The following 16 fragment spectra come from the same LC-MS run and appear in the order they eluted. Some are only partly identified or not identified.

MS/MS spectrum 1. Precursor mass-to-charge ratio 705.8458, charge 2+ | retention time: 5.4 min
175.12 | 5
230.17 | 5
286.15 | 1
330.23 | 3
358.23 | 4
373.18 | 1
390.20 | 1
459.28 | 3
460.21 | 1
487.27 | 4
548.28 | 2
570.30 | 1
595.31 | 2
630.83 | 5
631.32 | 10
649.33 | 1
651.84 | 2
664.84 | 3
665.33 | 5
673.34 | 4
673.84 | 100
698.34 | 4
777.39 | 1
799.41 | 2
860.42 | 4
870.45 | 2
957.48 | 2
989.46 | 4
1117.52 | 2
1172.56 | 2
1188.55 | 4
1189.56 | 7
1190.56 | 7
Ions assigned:
175.12,y1
390.20,y3
548.28,y5
649.33,y6
777.39,y7
358.23,b1
487.27,b2
286.15,y2-NH3
373.18,y3-NH3
460.21,y4-NH3
631.32,y6-H2O
860.42,y8-CH4SO
989.46,y9-CH4SO
570.30,b3-CH4SO
799.41,b5-CH4SO
870.45,b6-CH4SO
957.48,b7-CH4SO
330.23,a1
459.28,a2
673.84,precursor-CH4SO²⁺
230.17,intact tag
What it could be:
* [+229.1629]-QEM[+15.9949]QTASSQR (0.98)
Formula: C52[13C]4H96N17[15N]O22S
Bond coverage: 7 of 9
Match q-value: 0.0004
Source protein: Heteroous nuclear ribonucleoprotein A3 (HNRNPA3, A0A1D5PXH1)
Protein positions: 211-220

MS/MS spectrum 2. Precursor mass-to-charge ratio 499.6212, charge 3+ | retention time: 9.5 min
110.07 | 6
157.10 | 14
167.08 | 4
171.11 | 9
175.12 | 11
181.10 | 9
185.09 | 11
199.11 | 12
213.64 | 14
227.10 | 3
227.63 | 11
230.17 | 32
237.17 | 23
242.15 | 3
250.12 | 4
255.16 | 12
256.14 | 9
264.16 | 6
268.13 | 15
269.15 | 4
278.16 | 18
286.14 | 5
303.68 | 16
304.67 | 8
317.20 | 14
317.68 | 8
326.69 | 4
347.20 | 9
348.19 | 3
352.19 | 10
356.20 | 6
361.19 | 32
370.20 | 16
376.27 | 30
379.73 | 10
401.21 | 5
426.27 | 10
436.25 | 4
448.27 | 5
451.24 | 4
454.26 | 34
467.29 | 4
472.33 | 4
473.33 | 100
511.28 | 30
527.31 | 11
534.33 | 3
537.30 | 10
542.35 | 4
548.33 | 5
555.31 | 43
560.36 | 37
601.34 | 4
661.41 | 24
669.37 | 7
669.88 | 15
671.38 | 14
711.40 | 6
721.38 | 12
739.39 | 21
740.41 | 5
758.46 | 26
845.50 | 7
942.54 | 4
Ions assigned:
376.27,y1
473.33,y2
237.17,y2²⁺
560.36,y3
661.41,y4
758.46,y5
379.73,y5²⁺
845.50,y6
942.54,y7
317.20,b1
454.26,b2
227.63,b2²⁺
555.31,b3
278.16,b3²⁺
326.69,b4²⁺
739.39,b5
370.20,b5²⁺
542.35,y3-H2O
436.25,b2-H2O
537.30,b3-H2O
269.15,b3-H2O²⁺
317.68,b4-H2O²⁺
721.38,b5-H2O
361.19,b5-H2O²⁺
426.27,a2
527.31,a3
711.40,a5
157.10,internal PS-CO
167.08,internal PS-H2O
171.11,internal TP-CO
181.10,internal TP-H2O
185.09,internal PS
199.11,internal TP
268.13,internal TPS-H2O
286.14,internal TPS
110.07,imm H
230.17,intact tag
What it could be:
* [+229.1629]-SHTPSPTSPK[+229.1629] (0.99)
Formula: C60[13C]8H111N15[15N]2O20
Bond coverage: 9 of 9
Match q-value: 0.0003
Source protein: Adenylyl cyclase-associated protein (CAP2, A0A8V0YFL6)
Protein positions: 351-360

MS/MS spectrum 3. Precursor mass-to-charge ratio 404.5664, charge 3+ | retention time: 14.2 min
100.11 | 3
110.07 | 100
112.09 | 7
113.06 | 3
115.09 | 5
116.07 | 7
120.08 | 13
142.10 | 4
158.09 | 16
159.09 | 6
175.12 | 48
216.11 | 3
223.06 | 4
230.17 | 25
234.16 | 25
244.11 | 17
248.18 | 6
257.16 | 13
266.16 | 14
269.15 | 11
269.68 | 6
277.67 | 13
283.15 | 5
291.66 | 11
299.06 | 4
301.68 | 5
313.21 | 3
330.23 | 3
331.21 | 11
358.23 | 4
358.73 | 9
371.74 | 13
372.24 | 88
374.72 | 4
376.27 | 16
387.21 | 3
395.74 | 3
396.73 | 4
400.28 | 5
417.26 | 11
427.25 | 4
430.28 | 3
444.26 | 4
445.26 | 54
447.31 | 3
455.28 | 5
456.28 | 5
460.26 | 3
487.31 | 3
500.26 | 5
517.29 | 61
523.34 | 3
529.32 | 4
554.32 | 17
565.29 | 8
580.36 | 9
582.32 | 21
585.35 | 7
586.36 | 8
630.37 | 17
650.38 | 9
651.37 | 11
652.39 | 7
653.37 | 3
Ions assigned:
175.12,y1
460.26,y3
517.29,y4
630.37,y5
331.21,b1
445.26,b2
582.32,b3
291.66,b3²⁺
158.09,y1-NH3
257.16,y2-NH3
500.26,y4-NH3
427.25,b2-H2O
565.29,b3-NH3
283.15,b3-NH3²⁺
417.26,a2
554.32,a3
216.11,internal GW-CO
244.11,internal GW
110.07,imm H
112.09,imm R-NH3
159.09,imm W
230.17,intact tag
What it could be:
* [+229.1629]-TNHIGWVR (0.99)
Formula: C52[13C]4H87N16[15N]O13
Bond coverage: 6 of 7
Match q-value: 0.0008

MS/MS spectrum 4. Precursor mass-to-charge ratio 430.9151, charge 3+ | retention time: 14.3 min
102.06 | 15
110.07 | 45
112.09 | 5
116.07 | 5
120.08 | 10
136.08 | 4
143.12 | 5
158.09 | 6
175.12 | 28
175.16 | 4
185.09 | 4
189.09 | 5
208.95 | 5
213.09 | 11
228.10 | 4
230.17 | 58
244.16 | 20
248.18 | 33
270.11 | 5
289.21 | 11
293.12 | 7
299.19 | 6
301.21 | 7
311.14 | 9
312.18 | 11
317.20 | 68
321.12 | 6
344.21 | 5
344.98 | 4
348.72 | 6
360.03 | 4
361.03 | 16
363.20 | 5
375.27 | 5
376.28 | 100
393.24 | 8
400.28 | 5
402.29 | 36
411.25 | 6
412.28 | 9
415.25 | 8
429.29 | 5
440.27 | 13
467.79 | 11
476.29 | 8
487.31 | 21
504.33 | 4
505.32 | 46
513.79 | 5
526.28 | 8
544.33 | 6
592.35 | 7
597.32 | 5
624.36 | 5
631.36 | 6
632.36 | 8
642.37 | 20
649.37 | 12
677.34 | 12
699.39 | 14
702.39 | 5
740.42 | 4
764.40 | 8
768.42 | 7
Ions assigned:
376.28,y1
505.32,y2
592.35,y3
649.37,y4
764.40,y5
317.20,b1
642.37,b4
699.39,b5
487.31,y2-H2O
244.16,y2-H2O²⁺
631.36,y4-H2O
412.28,b2-H2O
624.36,b4-H2O
768.42,b6-H2O
289.21,a1
402.29,a2
185.09,internal PD-CO
213.09,internal PD
270.11,internal PDG
102.06,imm E
230.17,intact tag
What it could be:
* [+229.1629]-SIPDGSEK[+229.1629] (0.99)
Formula: C50[13C]8H97N11[15N]2O19
Bond coverage: 6 of 7
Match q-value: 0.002
Source protein: hexokinase (HK1, A0A8V0ZU96)
Protein positions: 79-86

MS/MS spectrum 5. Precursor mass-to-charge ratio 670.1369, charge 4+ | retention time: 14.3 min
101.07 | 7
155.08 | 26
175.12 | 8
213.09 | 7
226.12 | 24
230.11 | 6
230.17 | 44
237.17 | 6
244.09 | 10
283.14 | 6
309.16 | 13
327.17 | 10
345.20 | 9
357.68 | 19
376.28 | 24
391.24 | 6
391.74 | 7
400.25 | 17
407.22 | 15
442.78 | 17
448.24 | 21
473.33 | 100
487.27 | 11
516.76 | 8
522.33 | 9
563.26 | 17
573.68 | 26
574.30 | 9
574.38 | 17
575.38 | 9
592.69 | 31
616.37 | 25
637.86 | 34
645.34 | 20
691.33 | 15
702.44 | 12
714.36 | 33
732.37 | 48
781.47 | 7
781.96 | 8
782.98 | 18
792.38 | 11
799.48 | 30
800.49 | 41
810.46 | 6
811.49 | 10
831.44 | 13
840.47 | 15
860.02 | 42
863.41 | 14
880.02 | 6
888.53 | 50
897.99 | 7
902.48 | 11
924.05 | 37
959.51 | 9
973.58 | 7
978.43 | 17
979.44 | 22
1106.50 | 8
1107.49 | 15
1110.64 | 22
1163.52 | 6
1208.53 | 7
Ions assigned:
175.12,y1
442.78,y6²⁺
1110.64,y8
782.98,y10²⁺
522.33,y10³⁺
811.49,y11²⁺
860.02,y12²⁺
573.68,y12³⁺
888.53,y13²⁺
592.69,y13³⁺
924.05,y14²⁺
616.37,y14³⁺
973.58,y15²⁺
345.20,b1
487.27,b3
574.30,b4
645.34,b5
732.37,b6
831.44,b7
902.48,b8
959.51,b9
880.02,y13-NH3²⁺
714.36,b6-H2O
155.08,internal GP
226.12,internal AGP
230.11,internal AAS
283.14,internal AGPG
309.16,internal GPGP
230.17,intact tag
What it could be:
* [+229.1629]-DAASASVAGPGPK[+229.1629]PEASPK[+229.1629]PR (0.99)
Formula: C109[13C]12H200N29[15N]3O35
Bond coverage: 13 of 20
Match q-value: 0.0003
Source protein: IST1 homolog (IST1, A0A8V0XXX2)
Protein positions: 280-300

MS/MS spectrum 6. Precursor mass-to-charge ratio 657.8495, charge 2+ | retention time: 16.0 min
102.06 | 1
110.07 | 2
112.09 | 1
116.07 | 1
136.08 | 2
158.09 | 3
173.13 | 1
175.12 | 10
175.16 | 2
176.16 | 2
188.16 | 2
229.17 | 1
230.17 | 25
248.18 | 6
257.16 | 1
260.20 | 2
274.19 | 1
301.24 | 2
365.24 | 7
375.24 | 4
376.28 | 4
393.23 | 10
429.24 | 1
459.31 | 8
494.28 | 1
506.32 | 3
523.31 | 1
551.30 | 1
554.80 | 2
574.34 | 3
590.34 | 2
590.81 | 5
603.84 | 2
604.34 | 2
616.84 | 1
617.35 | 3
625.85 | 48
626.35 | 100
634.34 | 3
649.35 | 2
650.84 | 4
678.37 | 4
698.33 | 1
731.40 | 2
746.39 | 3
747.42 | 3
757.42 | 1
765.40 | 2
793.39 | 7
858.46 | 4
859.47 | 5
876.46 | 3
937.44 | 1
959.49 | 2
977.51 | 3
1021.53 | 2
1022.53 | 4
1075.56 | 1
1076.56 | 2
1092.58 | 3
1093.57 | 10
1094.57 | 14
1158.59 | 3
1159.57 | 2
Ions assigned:
175.12,y1
274.19,y2
375.24,y3
617.35,y5
393.23,b1
494.28,b2
551.30,b3
698.33,b4
158.09,y1-NH3
257.16,y2-NH3
746.39,y6-H2O
757.42,y7-CH4SO
858.46,y8-CH4SO
634.34,b4-CH4SO
876.46,b6-CH4SO
977.51,b7-CH4SO
365.24,a1
523.31,a3
625.85,precursor-CH4SO²⁺
102.06,imm E
112.09,imm R-NH3
136.08,imm Y
230.17,intact tag
What it could be:
* [+229.1629]-YTGM[+15.9949]LETVR (0.90)
Formula: C54[13C]4H96N13[15N]O18S
Bond coverage: 7 of 8
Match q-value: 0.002

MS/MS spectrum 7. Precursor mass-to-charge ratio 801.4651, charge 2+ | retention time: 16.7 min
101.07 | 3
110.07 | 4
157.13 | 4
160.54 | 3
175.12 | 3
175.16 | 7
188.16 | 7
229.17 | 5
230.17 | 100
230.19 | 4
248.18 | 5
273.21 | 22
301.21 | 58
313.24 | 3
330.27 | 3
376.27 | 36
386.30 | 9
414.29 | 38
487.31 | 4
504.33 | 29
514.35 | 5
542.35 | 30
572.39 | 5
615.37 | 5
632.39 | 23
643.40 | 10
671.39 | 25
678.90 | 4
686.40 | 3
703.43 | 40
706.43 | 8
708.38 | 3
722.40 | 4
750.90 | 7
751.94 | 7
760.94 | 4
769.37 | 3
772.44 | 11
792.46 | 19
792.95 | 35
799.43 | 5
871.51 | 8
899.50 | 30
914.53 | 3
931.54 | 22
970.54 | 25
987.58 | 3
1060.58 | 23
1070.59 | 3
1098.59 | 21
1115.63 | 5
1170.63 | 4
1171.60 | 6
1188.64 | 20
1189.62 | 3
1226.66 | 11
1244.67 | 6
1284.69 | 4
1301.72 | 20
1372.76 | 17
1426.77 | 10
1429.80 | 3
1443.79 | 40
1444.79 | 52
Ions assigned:
376.27,y1
504.33,y2
632.39,y3
703.43,y4
931.54,y6
1060.58,y7
1188.64,y8
1301.72,y9
301.21,b1
414.29,b2
542.35,b3
671.39,b4
899.50,b6
970.54,b7
1098.59,b8
1226.66,b9
487.31,y2-NH3
615.37,y3-NH3
686.40,y4-NH3
1170.63,y8-H2O
1284.69,y9-NH3
273.21,a1
386.30,a2
514.35,a3
643.40,a4
871.51,a6
792.46,precursor-H2O²⁺
792.95,precursor-NH3²⁺
101.07,imm Q
230.17,intact tag
What it could be:
* [+229.1629]-ALQEEVAQQK[+229.1629] (0.99)
Formula: C64[13C]8H122N16[15N]2O22
Bond coverage: 8 of 9
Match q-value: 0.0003

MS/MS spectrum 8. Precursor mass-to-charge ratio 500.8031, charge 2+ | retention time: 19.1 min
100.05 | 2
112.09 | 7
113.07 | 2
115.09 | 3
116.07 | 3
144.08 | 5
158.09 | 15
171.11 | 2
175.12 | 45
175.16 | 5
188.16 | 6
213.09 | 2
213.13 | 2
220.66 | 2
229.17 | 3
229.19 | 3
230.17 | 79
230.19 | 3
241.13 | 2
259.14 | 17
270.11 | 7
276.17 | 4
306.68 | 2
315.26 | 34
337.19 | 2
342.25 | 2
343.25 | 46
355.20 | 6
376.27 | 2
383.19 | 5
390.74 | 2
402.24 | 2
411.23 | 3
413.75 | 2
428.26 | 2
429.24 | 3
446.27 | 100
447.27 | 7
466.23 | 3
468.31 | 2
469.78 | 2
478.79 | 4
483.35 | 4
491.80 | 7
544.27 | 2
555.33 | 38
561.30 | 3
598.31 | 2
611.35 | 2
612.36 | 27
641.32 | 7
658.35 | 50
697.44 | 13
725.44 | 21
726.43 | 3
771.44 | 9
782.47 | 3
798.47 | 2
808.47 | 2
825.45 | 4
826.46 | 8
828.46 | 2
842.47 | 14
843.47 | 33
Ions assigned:
175.12,y1
276.17,y2
446.27,y4
561.30,y5
658.35,y6
343.25,b1
555.33,b3
612.36,b4
725.44,b5
158.09,y1-NH3
259.14,y2-NH3
428.26,y4-H2O
429.24,y4-NH3
544.27,y5-NH3
641.32,y6-NH3
315.26,a1
697.44,a5
491.80,precursor-H2O²⁺
171.11,internal GL
213.09,internal PD
270.11,internal PDG
383.19,internal PDGL
112.09,imm R-NH3
230.17,intact tag
What it could be:
* [+229.1629]-LPDGLTR (0.70)
* [+229.1629]-LPDGITR (0.30)
I/L variants: identical fragment masses.

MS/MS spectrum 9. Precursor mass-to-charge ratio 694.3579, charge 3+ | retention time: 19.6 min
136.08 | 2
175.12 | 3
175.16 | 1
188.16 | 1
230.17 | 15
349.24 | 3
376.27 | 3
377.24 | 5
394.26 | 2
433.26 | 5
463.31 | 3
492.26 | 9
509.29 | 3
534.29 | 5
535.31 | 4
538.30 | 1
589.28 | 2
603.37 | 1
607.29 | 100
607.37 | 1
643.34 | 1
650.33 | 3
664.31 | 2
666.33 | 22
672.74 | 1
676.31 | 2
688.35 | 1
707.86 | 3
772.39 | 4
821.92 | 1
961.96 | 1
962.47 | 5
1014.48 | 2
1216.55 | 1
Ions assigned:
175.12,y1
538.30,y4
1014.48,y8
1216.55,y10
433.26,b3²⁺
534.29,b5²⁺
643.34,b7²⁺
707.86,b8²⁺
772.39,b9²⁺
821.92,b10²⁺
688.35,precursor-H2O³⁺
136.08,imm Y
230.17,intact tag
What it could be:
* [+229.1629]-YK[+229.1629]DSDFAEEVYTR (0.90)
Formula: C88[13C]8H143N19[15N]2O30
Bond coverage: 7 of 12
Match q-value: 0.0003
Source protein: Guanine deaminase (GDA, A0A8V0YVA5)
Protein positions: 140-152

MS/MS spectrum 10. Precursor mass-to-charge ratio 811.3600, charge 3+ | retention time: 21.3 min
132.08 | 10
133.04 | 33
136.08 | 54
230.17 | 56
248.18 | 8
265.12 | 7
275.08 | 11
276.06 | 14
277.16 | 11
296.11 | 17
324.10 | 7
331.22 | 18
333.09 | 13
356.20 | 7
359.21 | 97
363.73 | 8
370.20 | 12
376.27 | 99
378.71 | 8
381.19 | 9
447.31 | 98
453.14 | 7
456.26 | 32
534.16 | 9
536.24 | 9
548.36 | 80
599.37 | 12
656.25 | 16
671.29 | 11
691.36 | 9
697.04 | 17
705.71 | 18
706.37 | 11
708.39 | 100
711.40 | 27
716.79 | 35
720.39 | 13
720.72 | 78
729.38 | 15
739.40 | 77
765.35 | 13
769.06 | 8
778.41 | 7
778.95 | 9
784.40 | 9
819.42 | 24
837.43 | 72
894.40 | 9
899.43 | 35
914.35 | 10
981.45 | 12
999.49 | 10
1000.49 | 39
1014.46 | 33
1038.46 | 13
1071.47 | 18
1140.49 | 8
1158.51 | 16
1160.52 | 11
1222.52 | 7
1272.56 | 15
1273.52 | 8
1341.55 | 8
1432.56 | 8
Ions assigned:
376.27,y1
447.31,y2
548.36,y3
708.39,y4
837.43,y5
1000.49,y6
1160.52,y7
359.21,b1
456.26,b2
739.40,b4
899.43,b5
1014.46,b6
1071.47,b7
1158.51,b8
1272.56,b9
691.36,y4-NH3
819.42,y5-H2O
1140.49,b8-H2O
331.22,a1
711.40,a4
275.08,internal NC[+57.0215]
276.06,internal C[+57.0215]D
296.11,internal C[+57.0215]Y-CO
324.10,internal C[+57.0215]Y
333.09,internal C[+57.0215]DG
381.19,internal PPW
453.14,internal C[+57.0215]YE
656.25,internal PPWC[+57.0215]D
133.04,imm C(cam)
136.08,imm Y
230.17,intact tag
What it could be:
* [+229.1629]-EPPWC[+57.0215]DGSNC[+57.0215]YEC[+57.0215]TAK[+229.1629] (0.99)
Formula: C97[13C]8H156N24[15N]2O34S3
Bond coverage: 14 of 15
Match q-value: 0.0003
Source protein: Ankyrin repeat and FYVE domain containing 1 (ANKFY1, A0A8V1AMB3)
Protein positions: 1099-1114

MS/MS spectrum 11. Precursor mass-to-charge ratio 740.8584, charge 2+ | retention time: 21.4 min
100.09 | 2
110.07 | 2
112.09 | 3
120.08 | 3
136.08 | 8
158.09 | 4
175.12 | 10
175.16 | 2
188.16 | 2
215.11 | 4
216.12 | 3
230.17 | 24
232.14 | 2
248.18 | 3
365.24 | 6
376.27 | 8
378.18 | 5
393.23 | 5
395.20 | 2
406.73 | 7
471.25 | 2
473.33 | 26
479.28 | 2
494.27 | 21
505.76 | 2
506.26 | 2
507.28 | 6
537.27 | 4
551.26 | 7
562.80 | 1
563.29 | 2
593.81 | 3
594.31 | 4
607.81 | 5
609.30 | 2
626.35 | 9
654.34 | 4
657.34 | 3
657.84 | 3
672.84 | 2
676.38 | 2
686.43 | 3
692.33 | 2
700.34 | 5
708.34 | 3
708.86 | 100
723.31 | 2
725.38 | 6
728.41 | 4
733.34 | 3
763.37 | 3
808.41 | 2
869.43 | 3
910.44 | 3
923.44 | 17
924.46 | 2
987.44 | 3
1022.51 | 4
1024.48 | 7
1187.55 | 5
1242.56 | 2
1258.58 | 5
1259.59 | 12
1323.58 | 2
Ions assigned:
175.12,y1
232.14,y2
395.20,y3
494.27,y4
609.30,y5
393.23,b1
507.28,b2
654.34,b3
725.38,b4
987.44,b6
158.09,y1-NH3
215.11,y2-NH3
378.18,y3-NH3
763.37,y7-CH4SO
910.44,y8-CH4SO
1024.48,y9-CH4SO
923.44,b6-CH4SO
1022.51,b7-CH4SO
365.24,a1
479.28,a2
626.35,a3
708.86,precursor-CH4SO²⁺
112.09,imm R-NH3
120.08,imm F
136.08,imm Y
230.17,intact tag
What it could be:
* [+229.1629]-YNFAM[+15.9949]DVYGR (0.99)
Formula: C64[13C]4H98N15[15N]O19S
Bond coverage: 9 of 9
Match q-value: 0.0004
Source protein: Nucleoporin 210 (NUP210, A0A8V1A6M1)
Protein positions: 1233-1242

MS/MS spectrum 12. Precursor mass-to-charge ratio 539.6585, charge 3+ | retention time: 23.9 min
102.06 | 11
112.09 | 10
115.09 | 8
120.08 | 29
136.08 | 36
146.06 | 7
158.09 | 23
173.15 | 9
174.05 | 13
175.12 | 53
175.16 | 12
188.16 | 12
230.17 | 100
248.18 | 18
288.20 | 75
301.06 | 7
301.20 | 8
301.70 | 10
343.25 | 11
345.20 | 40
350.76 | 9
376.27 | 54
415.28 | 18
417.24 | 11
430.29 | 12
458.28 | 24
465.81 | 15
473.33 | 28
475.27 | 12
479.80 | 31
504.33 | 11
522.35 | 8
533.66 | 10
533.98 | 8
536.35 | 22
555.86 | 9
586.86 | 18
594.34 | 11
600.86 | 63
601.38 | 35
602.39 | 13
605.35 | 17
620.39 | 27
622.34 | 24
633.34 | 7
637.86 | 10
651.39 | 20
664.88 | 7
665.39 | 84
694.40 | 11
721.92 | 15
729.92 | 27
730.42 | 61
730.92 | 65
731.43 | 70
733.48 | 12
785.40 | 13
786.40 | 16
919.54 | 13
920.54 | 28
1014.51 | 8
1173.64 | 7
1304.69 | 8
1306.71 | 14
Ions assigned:
175.12,y1
288.20,y2
417.24,y3
637.86,y8²⁺
343.25,b1
350.76,b2²⁺
415.28,b3²⁺
479.80,b4²⁺
536.35,b5²⁺
600.86,b6²⁺
665.39,b7²⁺
158.09,y1-NH3
533.66,precursor-H2O³⁺
533.98,precursor-NH3³⁺
102.06,imm E
112.09,imm R-NH3
230.17,intact tag
What it could be:
* [+229.1629]-LK[+229.1629]EELEELR (0.99)
Formula: C66[13C]8H127N15[15N]2O22
Bond coverage: 8 of 8
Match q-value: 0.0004
Source protein: Periplakin (PPL, A0A8V0Z0W8)
Protein positions: 1042-1050

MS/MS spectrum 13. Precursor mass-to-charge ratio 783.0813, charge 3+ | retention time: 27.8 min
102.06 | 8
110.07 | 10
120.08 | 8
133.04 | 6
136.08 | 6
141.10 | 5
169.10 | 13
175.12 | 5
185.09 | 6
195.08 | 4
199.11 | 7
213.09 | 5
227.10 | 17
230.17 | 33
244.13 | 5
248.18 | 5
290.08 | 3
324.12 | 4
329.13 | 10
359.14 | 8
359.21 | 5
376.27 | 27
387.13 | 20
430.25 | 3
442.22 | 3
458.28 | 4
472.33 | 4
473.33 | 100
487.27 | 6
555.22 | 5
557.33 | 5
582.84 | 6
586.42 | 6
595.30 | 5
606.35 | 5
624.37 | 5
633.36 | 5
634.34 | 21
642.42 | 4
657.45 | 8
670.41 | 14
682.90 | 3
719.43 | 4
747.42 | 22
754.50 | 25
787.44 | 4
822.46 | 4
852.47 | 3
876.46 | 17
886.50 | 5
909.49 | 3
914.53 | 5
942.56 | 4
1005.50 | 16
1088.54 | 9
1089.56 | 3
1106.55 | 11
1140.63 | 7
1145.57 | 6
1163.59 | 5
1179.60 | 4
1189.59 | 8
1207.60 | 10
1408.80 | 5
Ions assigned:
376.27,y1
473.33,y2
586.42,y3
657.45,y4
754.50,y5
914.53,y6
1140.63,y8
359.21,b1
430.25,b2
487.27,b3
634.34,b4
747.42,b5
876.46,b6
1005.50,b7
1106.55,b8
1207.60,b9
1088.54,b8-H2O
1189.59,b9-H2O
606.35,a4
719.43,a5
1179.60,a9
141.10,internal PA-CO
169.10,internal PA
199.11,internal TP
227.10,internal PE
290.08,internal EC[+57.0215]
329.13,internal C[+57.0215]PA
387.13,internal PEC[+57.0215]
555.22,internal PEC[+57.0215]PA
102.06,imm E
120.08,imm F
133.04,imm C(cam)
230.17,intact tag
What it could be:
* [+229.1629]-EAGFLEETTPEC[+57.0215]PALPK[+229.1629] (0.99)
Formula: C99[13C]8H169N21[15N]2O33S
Bond coverage: 15 of 16
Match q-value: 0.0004
Source protein: AT-hook containing transcription factor 1 (AHCTF1, A0A8V0Y5R2)
Protein positions: 1389-1405

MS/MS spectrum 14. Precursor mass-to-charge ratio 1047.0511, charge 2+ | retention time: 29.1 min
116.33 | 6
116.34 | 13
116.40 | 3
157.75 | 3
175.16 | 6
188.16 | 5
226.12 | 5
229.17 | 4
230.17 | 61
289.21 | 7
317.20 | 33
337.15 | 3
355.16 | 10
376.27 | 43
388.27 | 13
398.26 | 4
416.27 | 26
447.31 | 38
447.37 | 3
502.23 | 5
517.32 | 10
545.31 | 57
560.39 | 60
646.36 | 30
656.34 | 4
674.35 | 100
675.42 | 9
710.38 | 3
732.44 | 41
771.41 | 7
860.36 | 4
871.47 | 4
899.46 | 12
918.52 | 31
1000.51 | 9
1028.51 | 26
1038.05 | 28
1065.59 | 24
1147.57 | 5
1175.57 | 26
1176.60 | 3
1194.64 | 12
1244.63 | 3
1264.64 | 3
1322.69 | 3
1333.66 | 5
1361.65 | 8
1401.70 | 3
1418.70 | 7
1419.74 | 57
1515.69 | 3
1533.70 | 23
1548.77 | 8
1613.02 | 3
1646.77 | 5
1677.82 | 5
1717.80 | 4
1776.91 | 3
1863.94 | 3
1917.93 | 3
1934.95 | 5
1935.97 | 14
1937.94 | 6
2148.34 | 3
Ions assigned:
376.27,y1
447.31,y2
560.39,y3
675.42,y4
732.44,y5
918.52,y6
1065.59,y7
1194.64,y8
1322.69,y9
1419.74,y10
710.38,y10²⁺
1548.77,y11
1677.82,y12
1776.91,y13
317.20,b1
416.27,b2
545.31,b3
674.35,b4
771.41,b5
899.46,b6
1028.51,b7
1175.57,b8
1361.65,b9
1418.70,b10
1533.70,b11
1646.77,b12
1717.80,b13
398.26,b2-H2O
656.34,b4-H2O
1515.69,b11-H2O
289.21,a1
388.27,a2
517.32,a3
646.36,a4
871.47,a6
1000.51,a7
1333.66,a9
1038.05,precursor-H2O²⁺
226.12,internal PQ
355.16,internal EPQ
502.23,internal PQEF
230.17,intact tag
What it could be:
* [+229.1629]-SVEEPQEFWGDIAK[+229.1629] (0.99)
Formula: C90[13C]8H147N19[15N]2O29
Bond coverage: 13 of 13
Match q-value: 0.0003
Source protein: Propionate--CoA ligase (ACSS2, A0A8V0ZV64)
Protein positions: 36-49

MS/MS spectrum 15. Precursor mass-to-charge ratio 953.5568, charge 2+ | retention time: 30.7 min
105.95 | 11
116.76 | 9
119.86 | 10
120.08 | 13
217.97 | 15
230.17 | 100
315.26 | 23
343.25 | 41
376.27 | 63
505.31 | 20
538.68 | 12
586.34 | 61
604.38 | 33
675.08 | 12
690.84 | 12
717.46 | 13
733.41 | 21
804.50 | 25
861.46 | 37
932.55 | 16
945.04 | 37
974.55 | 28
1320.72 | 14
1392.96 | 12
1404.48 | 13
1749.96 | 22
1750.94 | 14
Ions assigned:
376.27,y1
505.31,y2
604.38,y3
717.46,y4
804.50,y5
932.55,y6
343.25,b1
586.34,b3
733.41,b4
861.46,b5
974.55,b6
315.26,a1
945.04,precursor-NH3²⁺
120.08,imm F
230.17,intact tag
What it could be:
* [+229.1629]-IQDFQLQSIVEK[+229.1629] (0.99)
Formula: C81[13C]8H146N18[15N]2O25
Bond coverage: 10 of 11
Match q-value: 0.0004

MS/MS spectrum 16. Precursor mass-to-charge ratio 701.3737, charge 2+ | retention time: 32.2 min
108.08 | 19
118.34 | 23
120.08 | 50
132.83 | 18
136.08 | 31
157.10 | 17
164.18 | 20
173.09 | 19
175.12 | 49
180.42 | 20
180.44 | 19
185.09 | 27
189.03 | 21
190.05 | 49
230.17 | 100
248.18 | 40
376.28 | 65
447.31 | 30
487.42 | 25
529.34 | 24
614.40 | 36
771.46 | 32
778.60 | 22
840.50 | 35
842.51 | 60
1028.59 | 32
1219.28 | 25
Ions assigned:
175.12,y1
529.34,y4
771.46,y6
842.51,y7
190.05,b1
What it could be:
* [+42.0106]-M[+15.9949]SPSVAELLLQR (0.90)
Formula: C60H104N16O20S
Bond coverage: 5 of 11
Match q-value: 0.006

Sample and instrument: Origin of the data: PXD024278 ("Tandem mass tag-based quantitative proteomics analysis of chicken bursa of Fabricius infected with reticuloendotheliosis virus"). Species: Gallus gallus. Experimental condition: strain: specific-pathogen-free chicken; material: bursa of Fabricius; fraction: 5. Digestion: trypsin. Mass spectrometer: Q Exactive Plus. Fragmentation method: HCD.